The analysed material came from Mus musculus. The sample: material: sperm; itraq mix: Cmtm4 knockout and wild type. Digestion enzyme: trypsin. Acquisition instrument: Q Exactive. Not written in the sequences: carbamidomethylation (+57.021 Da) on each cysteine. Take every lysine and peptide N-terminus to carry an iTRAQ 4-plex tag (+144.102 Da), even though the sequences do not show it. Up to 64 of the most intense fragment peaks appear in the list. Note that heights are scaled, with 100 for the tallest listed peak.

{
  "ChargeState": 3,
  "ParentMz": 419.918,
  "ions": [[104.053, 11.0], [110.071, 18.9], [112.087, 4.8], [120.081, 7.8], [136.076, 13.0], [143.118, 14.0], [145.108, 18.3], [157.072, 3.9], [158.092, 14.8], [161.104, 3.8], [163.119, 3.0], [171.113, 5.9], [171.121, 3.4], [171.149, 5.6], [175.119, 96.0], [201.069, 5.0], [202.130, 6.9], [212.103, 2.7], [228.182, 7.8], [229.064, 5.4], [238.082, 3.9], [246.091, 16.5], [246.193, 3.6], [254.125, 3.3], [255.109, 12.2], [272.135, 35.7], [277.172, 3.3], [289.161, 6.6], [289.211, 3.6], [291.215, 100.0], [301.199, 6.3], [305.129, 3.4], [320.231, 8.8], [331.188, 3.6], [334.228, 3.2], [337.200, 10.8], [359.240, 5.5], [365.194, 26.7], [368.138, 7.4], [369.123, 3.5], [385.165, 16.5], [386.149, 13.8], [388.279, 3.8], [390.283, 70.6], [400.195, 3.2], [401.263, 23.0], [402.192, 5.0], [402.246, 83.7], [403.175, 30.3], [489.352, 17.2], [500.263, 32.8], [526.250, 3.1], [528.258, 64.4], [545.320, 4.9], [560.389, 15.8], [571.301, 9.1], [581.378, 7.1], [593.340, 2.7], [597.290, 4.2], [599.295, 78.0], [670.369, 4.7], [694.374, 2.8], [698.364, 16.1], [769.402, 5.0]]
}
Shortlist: {"GYYAVAVVK": "near certain"}
PTMs: only the fixed ones | Elemental formula: C55[13C]6H96N12[15N]2O14 | Theoretical neutral mass: 1256.7372 Da | Order not shown by the fragments: none
Fragment annotation: {"imm(Y)": 136.076, "AV-CO internal": 143.118, "intact tag": 145.108, "AV internal": 171.113, "b1": 202.130, "y1": 291.215, "a2": 337.200, "b2": 365.194, "y2": 390.283, "y3": 489.352, "a3": 500.263, "b3": 528.258, "y4": 560.389, "a4": 571.301, "b4": 599.295, "a5": 670.369, "b5": 698.364, "b6": 769.402}